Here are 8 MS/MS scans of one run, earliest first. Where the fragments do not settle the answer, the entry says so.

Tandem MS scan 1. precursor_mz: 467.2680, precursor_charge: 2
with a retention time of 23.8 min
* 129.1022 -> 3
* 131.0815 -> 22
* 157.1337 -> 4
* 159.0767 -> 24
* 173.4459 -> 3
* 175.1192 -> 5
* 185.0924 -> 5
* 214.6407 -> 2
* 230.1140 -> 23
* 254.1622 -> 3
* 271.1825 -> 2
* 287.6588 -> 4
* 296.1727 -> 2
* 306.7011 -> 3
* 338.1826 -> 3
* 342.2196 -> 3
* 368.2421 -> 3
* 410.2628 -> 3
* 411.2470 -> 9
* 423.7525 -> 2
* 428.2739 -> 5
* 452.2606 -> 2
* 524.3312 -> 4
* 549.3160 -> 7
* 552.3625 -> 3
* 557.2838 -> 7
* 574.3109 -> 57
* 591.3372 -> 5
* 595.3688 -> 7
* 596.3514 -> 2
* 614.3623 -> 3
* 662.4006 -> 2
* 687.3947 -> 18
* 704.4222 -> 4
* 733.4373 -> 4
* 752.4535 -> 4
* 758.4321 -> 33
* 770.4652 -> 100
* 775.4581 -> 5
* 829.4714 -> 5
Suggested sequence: SAALPRRY 0.95
Chemical formula: C41H68N14O11 | Intensity explained: 54% | From protein: Condensin-2 complex subunit H2 (NCAPH2, Q6IBW4)
Interpreted peaks: [(574.3109, "y4-NH3"), (758.4321, "y6-NH3"), (159.0767, "b2"), (230.1140, "b3"), (131.0815, "a2"), (687.3947, "y5-NH3"), (775.4581, "y6"), (829.4714, "y7-NH3"), (591.3372, "y4"), (287.6588, "y4-NH3++"), (752.4535, "b7"), (704.4222, "y5"), (338.1826, "y2"), (410.2628, "int PRR"), (254.1622, "int PR"), (596.3514, "b6"), (423.7525, "y7++"), (296.1727, "y4++")]

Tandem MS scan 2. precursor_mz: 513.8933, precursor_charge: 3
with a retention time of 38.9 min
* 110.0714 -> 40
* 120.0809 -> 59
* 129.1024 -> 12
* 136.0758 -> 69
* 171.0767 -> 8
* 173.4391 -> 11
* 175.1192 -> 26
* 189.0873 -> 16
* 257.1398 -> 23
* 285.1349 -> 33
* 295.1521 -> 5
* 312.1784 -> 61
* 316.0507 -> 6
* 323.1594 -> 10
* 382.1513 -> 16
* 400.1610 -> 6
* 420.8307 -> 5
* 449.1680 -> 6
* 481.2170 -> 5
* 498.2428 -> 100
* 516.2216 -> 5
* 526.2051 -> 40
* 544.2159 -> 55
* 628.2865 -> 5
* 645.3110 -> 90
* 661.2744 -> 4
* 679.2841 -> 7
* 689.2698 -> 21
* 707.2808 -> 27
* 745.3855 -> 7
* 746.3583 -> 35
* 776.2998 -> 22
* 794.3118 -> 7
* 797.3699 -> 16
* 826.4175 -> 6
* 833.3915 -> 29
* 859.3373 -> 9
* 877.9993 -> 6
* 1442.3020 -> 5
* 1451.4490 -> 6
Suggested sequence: none found

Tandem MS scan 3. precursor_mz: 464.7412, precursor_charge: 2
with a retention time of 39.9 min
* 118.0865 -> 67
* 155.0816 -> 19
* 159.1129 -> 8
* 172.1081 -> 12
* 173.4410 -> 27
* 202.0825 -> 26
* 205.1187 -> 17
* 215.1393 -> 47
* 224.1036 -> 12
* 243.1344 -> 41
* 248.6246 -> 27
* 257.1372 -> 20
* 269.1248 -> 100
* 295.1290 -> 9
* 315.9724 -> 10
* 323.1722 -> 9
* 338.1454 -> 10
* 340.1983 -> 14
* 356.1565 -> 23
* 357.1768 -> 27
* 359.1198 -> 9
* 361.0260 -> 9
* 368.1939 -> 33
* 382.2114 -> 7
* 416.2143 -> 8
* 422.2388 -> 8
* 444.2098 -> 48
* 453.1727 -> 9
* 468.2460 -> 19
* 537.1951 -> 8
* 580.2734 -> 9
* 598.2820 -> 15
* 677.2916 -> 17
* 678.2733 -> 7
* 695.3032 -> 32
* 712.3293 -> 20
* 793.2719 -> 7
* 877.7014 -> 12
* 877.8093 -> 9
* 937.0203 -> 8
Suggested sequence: IENSPGNVV 0.95
Chemical formula: C39H65N11O15 | Intensity explained: 60% | From protein: Transmembrane glycoprotein NMB (GPNMB, Q14956)
Interpreted peaks: [(269.1248, "int PGN"), (118.0865, "y1"), (444.2098, "b4"), (215.1393, "a2"), (243.1344, "b2"), (368.1939, "int PGNV"), (695.3032, "b7-NH3"), (357.1768, "b3"), (356.1565, "int NSPG"), (712.3293, "b7"), (468.2460, "y5-NH3"), (598.2820, "b6"), (580.2734, "b6-H2O"), (416.2143, "a4")]

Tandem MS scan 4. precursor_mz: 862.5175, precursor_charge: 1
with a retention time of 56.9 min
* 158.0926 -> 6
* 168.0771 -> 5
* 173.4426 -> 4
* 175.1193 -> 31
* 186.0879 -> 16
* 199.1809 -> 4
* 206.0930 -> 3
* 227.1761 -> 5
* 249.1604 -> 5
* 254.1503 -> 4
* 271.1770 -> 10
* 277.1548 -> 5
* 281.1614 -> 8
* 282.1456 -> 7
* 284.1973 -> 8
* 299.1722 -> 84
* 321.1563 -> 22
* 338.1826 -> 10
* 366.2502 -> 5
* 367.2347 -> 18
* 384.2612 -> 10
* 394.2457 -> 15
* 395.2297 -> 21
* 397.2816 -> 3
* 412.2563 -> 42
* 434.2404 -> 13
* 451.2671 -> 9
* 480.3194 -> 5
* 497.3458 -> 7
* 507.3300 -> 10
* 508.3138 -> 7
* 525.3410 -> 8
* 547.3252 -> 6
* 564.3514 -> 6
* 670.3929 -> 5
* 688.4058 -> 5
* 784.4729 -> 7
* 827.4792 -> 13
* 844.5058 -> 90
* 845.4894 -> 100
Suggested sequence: QGIIIYR 0.90
Chemical formula: C40H67N11O10 | Intensity explained: 82%
Interpreted peaks: [(845.4894, "p-NH3"), (844.5058, "p-H2O"), (299.1722, "b3"), (412.2563, "b4"), (175.1193, "y1"), (395.2297, "b4-NH3"), (186.0879, "b2"), (394.2457, "b4-H2O"), (507.3300, "b5-H2O"), (338.1826, "y2"), (384.2612, "a4"), (271.1770, "a3"), (451.2671, "y3"), (284.1973, "int GII"), (525.3410, "b5"), (497.3458, "a5"), (508.3138, "b5-NH3"), (547.3252, "y4-NH3"), (158.0926, "a2"), (564.3514, "y4"), (227.1761, "int II"), (277.1548, "int IY"), (249.1604, "int IY-CO"), (670.3929, "b6-H2O"), (688.4058, "b6"), (199.1809, "int II-CO"), (397.2816, "int GIII")]

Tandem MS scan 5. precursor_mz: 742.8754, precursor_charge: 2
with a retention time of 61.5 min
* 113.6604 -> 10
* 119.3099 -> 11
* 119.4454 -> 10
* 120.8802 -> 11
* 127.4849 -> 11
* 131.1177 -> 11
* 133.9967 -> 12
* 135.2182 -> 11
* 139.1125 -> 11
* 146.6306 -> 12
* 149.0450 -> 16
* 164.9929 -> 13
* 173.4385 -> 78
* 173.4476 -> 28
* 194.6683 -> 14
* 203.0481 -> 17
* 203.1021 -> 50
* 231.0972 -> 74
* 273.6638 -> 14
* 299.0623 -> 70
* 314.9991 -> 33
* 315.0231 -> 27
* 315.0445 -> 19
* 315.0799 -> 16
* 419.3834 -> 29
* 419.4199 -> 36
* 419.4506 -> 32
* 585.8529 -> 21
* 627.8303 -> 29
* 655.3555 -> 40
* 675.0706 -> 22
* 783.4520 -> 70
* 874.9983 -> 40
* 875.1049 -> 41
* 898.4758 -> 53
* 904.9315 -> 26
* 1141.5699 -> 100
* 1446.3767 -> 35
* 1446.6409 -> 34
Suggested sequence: TEIDQDKYAVRF 0.90
Chemical formula: C66H101N17O22 | Intensity explained: 35% | From protein: Filamin-A (FLNA, P21333)
Interpreted peaks: [(1141.5699, "y9"), (231.0972, "b2"), (783.4520, "y6"), (898.4758, "y7"), (203.1021, "a2"), (655.3555, "y5"), (627.8303, "y10++")]

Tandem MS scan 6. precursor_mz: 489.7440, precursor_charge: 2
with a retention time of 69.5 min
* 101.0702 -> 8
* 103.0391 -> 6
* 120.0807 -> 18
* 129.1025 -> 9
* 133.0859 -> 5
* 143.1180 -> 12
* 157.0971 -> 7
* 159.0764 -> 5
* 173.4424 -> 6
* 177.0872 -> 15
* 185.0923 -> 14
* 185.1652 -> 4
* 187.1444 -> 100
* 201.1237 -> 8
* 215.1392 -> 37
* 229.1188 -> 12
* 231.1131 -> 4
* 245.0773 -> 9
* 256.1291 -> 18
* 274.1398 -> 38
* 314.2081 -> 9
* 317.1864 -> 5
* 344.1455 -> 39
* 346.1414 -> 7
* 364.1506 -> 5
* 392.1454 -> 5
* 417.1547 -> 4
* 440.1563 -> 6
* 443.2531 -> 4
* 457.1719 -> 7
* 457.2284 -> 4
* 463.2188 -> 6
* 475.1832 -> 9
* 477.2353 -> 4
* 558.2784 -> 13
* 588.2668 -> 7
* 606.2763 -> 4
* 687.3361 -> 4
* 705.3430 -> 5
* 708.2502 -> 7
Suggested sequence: TLVEDFPSA 0.98
Chemical formula: C44H67N9O16 | Intensity explained: 74% | From protein: Mucin-16 (MUC16, Q8WXI7)
Interpreted peaks: [(187.1444, "a2"), (344.1455, "int VED"), (274.1398, "y3"), (215.1392, "b2"), (256.1291, "y3-H2O"), (120.0807, "imm F"), (177.0872, "y2"), (185.0923, "int PS"), (558.2784, "b5"), (229.1188, "int VE"), (314.2081, "b3"), (245.0773, "int ED"), (201.1237, "int VE-CO"), (157.0971, "int PS-CO"), (159.0764, "y2-H2O"), (392.1454, "int EDF"), (705.3430, "b6"), (443.2531, "b4"), (457.2284, "int LVED"), (687.3361, "b6-H2O")]

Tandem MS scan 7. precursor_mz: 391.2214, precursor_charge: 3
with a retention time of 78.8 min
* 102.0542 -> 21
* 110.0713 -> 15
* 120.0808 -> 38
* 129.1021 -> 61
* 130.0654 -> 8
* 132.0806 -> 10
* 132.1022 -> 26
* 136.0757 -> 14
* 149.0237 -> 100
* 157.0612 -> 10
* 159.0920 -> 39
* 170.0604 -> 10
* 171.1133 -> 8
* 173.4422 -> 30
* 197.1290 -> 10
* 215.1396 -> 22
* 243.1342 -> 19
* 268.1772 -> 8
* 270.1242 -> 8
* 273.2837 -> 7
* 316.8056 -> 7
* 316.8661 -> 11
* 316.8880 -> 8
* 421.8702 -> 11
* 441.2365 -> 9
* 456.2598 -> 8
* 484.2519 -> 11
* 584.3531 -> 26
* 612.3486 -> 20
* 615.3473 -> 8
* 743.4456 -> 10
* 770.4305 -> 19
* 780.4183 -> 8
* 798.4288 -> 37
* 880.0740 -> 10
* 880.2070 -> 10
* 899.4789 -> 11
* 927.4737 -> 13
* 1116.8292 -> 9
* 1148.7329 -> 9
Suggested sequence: no confident match

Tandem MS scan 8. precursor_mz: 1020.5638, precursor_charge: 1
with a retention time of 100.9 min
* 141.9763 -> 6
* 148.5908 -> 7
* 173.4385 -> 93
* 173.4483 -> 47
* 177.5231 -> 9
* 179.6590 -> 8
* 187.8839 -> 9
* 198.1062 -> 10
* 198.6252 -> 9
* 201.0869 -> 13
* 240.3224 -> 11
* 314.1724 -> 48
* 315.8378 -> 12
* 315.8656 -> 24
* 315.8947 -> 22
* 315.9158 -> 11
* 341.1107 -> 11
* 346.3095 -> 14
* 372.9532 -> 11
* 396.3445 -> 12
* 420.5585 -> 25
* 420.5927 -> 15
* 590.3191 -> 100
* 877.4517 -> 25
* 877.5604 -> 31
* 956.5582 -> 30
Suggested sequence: EALYLIGEL 0.45
Interpreted peaks: [(590.3191, "b5"), (314.1724, "b3"), (201.0869, "b2")]

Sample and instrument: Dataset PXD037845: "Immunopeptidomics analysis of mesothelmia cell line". The sample was sourced from Homo sapiens. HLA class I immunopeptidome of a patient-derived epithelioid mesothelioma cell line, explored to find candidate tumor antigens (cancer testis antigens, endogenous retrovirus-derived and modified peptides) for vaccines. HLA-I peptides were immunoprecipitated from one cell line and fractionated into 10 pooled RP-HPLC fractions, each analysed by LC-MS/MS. The workflow contained no protease digestion step. The experiment used Orbitrap Fusion as its mass spectrometer.